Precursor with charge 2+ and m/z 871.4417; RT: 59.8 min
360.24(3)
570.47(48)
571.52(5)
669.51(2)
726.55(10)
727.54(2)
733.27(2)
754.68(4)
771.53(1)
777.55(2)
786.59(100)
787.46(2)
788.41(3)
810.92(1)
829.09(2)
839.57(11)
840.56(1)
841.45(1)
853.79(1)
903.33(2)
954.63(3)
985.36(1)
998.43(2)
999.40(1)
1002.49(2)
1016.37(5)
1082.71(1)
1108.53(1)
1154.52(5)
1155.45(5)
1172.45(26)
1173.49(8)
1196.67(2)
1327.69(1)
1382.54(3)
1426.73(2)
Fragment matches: 360.24 y3 +GQR; 570.47 y5 +PL; 669.51 y6 +V; 726.55 y7 +G; 839.57 y8 +I; 954.63 y9 +D; 786.59 y14^2; 788.41 b7; 1016.37 b9 +DI; 1172.45 b11 +GV; 1382.54 b13 +PL; 777.55 y14-H2O^2; 1154.52 b11-H2O; 1155.45 b11-NH3; 571.52 y5 13C; 727.54 y7 13C; 840.56 y8 13C; 1173.49 b11 13C
Hits: {"GIPM[Oxidation]MNQDIGVPLGQR": "good", "GIPMM[Oxidation]NQDIGVPLGQR": "speculative"}
Positional isomers that this scan does not fully resolve.
PTMs: oxidation on M4 | Elemental formula: C73H124N22O23S2 | Calculated monoisotopic mass: 1740.8651 Da | Mass error: +2.1 ppm | Intensity explained: 89% | Bonds covered: 7 of 15 | Precursor neutral mass: 1740.869 Da | Stretches of unproven order: G1-I2, P3-Q7, P12-L13, G14-R16

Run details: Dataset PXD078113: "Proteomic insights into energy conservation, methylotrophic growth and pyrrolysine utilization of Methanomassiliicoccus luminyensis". In terms of species, the sample is from Methanomassiliicoccus luminyensis B10. Experimental condition: strain: B10 (DSM 25720); material: cell pellet; medium: Mpt1 medium with 16.7 mM trimethylamine; setting: anoxic batch culture, H2/CO2 80:20, 37 °C, dark; time: early exponential growth phase; extract: whole-cell protein, SDS-PAGE in-gel digest. Digestion: trypsin. The peptide ions were fragmented by CID; the mass spectrometer was LTQ Orbitrap. The fragment scans are low resolution (about ±0.5 m/z).